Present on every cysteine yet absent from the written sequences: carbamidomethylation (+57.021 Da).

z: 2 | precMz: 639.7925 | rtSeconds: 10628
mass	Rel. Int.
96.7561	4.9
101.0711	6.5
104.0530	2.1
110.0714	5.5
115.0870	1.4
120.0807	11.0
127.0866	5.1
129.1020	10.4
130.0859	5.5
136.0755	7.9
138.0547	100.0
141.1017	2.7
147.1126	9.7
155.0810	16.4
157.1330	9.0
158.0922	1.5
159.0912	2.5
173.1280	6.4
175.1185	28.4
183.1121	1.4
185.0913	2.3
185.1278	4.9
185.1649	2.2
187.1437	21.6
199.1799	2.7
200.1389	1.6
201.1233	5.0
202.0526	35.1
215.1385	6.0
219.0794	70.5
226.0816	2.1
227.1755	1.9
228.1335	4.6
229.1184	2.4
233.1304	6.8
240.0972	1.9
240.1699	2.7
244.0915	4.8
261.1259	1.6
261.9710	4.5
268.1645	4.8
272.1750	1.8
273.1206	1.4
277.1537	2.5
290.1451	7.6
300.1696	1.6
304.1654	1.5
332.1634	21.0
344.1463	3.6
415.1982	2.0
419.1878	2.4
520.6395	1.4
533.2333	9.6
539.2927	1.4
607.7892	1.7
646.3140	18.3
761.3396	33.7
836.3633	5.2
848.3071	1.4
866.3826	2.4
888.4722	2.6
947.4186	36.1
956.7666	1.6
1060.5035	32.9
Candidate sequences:
1. AM[Oxidation]LWDLNEDR	near certain, 99%
Mods: oxidation on M2
Chemical formula: C54H83N15O19S
Calculated mass: 1277.5710 Da
Precursor error: -0.5 ppm
Intensity explained: 53%
Observed mass: 1277.570 Da
Order not fixed by the main ion series: A1-M2
Fragment ions: 104.0530 M immonium, 155.0810 b(2)-64, 158.0922 y(1)-17, 159.0912 W immonium, 175.1185 y(1), 200.1389 LN-28 internal, 201.1233 DL-28 internal, 219.0794 b(2), 226.0816 NE-18 internal, 228.1335 LN internal, 229.1184 DL internal, 233.1304 M[Oxidation]L-28 internal, 244.0915 NE internal, 261.1259 M[Oxidation]L internal, 268.1645 b(3)-64, 272.1750 LW-28 internal, 273.1206 y(2)-17, 290.1451 y(2), 300.1696 LW internal, 304.1654 a(3), 332.1634 b(3), 415.1982 LWD internal, 419.1878 y(3), 533.2333 y(4), 607.7892 prec-64^2, 646.3140 y(5), 761.3396 y(6), 947.4186 y(7), 1060.5035 y(8)

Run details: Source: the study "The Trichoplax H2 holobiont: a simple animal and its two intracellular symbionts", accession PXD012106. Species sampled: Trichoplax sp. H2. Experimental condition: material: whole animals. The protease used was trypsin. How were the spectra acquired? On Q Exactive, using HCD.